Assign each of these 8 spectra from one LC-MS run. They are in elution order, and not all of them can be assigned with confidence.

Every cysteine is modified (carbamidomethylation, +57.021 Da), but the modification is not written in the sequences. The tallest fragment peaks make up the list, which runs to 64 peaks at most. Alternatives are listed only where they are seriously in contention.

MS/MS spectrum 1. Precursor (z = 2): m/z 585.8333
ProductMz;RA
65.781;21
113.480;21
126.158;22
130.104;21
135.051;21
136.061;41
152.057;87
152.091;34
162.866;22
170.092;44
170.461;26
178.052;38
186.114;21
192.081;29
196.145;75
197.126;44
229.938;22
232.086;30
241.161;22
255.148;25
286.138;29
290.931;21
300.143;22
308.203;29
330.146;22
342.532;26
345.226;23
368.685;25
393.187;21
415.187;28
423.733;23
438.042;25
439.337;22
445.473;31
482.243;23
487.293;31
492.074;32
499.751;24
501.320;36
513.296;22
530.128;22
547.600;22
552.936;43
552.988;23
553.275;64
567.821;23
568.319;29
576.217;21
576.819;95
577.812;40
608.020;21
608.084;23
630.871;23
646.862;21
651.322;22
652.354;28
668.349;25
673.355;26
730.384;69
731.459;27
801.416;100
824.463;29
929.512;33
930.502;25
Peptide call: QIKAGGDGVGLR, very likely
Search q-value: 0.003
Annotated peaks: {"y3": 345.226, "y5": 501.320, "y11-NH3²⁺": 513.296, "prec-H2O²⁺": 576.819, "b7-H2O": 652.354, "y7": 673.355, "y8": 730.384, "y9": 801.416, "y10": 929.512}

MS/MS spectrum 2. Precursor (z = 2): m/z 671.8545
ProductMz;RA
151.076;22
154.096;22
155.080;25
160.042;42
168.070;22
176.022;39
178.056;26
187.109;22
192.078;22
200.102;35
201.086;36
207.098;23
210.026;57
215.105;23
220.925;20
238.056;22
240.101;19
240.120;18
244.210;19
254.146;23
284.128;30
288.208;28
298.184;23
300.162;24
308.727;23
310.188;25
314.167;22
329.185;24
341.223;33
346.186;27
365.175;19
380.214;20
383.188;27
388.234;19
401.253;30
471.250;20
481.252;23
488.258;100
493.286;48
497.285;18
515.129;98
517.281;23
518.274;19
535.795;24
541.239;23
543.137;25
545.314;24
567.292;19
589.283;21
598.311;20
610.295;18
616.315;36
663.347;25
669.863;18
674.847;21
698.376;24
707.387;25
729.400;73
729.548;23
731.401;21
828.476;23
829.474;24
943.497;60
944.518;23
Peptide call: QATVDVLQAANGR, very likely
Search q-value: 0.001
Annotated peaks: {"b2": 200.102, "b3-NH3": 284.128, "y3": 346.186, "b4-NH3": 383.188, "y5": 488.258, "y6": 616.315, "prec-NH3²⁺": 663.347, "y7": 729.400, "y8": 828.476, "y8 13C": 829.474, "y9": 943.497}

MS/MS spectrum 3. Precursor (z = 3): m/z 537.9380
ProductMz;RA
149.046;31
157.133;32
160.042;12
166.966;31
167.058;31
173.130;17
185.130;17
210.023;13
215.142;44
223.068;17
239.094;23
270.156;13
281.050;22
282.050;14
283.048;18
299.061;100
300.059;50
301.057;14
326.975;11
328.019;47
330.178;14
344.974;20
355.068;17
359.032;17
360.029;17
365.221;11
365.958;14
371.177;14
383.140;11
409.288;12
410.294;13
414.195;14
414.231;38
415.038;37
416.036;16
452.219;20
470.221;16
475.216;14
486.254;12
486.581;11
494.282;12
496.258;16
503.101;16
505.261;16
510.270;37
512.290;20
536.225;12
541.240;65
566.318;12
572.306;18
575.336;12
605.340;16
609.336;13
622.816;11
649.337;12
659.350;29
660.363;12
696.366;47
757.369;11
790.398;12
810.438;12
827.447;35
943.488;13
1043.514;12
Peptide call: VGPDTVTDPAFHVTR, likely
Annotated peaks: {"y5²⁺": 330.178, "y7²⁺": 414.231, "b5-H2O": 452.219, "b5": 470.221, "y4-H2O": 494.282, "y4": 512.290, "y5": 659.350, "y7-NH3": 810.438, "y7": 827.447, "y9": 1043.514}

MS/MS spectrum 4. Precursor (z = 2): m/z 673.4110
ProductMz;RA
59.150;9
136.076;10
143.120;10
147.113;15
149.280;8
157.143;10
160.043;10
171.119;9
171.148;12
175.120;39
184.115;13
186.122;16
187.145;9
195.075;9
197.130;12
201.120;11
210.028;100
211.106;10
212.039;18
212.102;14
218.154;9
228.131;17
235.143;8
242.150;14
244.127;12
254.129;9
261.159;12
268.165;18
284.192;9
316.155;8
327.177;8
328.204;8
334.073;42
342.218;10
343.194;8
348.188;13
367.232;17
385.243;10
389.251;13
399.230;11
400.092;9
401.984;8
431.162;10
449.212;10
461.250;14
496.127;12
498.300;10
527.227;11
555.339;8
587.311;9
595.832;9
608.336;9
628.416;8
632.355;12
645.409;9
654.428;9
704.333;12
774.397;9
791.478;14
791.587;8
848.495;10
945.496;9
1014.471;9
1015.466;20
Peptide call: LQTLVFKQGLAK, toss-up
Annotated peaks: {"y1": 147.113, "y2-NH3": 201.120, "y2": 218.154, "b2": 242.150, "b3": 343.194, "b5": 555.339, "y7": 791.478}

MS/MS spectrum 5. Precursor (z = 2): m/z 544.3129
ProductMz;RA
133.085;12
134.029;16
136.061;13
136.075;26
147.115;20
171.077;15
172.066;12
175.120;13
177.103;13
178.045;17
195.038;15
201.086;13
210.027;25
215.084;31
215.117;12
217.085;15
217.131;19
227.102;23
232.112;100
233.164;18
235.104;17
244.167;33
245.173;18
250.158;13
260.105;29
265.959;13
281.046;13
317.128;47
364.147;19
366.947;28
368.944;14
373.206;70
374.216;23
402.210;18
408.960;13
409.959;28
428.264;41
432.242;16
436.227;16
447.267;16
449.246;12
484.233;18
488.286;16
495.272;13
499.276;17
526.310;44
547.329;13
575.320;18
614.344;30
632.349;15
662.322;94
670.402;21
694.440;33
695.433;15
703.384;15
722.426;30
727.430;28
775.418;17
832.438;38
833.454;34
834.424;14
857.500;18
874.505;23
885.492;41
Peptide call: RRTSTLEPK, long shot
Annotated peaks: {"y1": 147.115, "y2": 244.167, "y3": 373.206, "y7": 775.418}

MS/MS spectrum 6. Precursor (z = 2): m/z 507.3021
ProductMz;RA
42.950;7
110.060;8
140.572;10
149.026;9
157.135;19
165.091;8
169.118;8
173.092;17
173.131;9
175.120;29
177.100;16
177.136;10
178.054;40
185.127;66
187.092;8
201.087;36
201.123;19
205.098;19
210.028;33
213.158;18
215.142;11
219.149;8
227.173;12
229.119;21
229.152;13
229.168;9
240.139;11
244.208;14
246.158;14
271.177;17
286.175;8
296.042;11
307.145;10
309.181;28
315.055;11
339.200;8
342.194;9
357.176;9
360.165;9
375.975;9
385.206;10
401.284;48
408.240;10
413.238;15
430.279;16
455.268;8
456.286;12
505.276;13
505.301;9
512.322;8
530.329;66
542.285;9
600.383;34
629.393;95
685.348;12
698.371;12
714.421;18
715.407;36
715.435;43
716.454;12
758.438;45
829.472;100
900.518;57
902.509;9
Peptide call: LAAEVELLR, near certain
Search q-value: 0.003
Annotated peaks: {"a2": 157.135, "int AE-CO": 173.092, "y1": 175.120, "b2": 185.127, "int AE": 201.087, "int EV-CO": 201.123, "int LL": 227.173, "int EV": 229.119, "y2-NH3": 271.177, "b4": 385.206, "y3": 401.284, "y4-H2O": 512.322, "y4": 530.329, "y5": 629.393, "y6": 758.438, "y7": 829.472, "y8": 900.518}

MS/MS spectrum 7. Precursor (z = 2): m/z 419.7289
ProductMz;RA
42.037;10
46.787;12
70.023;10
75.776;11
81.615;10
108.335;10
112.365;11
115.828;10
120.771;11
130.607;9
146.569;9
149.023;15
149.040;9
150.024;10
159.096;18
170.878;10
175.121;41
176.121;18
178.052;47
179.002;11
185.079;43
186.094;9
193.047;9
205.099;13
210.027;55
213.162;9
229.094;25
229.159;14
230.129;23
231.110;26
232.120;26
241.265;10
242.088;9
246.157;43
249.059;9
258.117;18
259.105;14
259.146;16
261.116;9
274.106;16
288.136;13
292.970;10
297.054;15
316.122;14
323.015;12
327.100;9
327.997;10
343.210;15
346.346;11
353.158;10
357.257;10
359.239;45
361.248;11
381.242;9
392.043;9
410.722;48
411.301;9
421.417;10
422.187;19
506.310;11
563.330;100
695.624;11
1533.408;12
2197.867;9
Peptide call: QFGFLAR, very likely
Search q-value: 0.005
Annotated peaks: {"y1": 175.121, "y2": 246.157, "b2-NH3": 259.105, "y3": 359.239, "prec-H2O²⁺": 410.722, "y4": 506.310, "y5": 563.330}

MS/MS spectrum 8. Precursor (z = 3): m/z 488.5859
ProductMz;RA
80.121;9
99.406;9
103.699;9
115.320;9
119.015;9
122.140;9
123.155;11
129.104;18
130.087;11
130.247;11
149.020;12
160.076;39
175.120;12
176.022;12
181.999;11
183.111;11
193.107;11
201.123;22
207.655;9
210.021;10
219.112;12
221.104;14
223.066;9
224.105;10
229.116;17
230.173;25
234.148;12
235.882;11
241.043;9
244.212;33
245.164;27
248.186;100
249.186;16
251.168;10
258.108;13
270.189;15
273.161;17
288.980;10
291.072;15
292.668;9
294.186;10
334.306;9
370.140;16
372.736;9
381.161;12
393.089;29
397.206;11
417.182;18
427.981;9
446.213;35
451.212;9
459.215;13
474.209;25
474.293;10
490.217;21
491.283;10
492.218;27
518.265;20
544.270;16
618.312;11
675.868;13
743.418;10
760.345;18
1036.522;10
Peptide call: LDLSKFTDSYFK, likely
Annotated peaks: {"y1-NH3": 130.087, "a2": 201.123, "b2": 229.116, "y8²⁺": 518.265, "y4": 544.270, "y10²⁺": 618.312, "y6": 760.345}

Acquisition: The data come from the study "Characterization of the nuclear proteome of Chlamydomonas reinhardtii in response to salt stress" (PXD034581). Sample from Chlamydomonas reinhardtii. The study examines how the green alga Chlamydomonas reinhardtii adapts to moderate salt stress, which raises neutral lipid content without slowing growth. Exponential-phase cultures were given 0.1 M NaCl or plain TAP medium for 24 hours, and the nuclear proteome was compared in three biological replicates per condition. The sample: strain: CC-503 cw92 mt+; material: cells; extract: nuclear proteins; medium: TAP medium; time: 24 h. The proteins underwent trypsin digestion. These spectra were measured on maXis.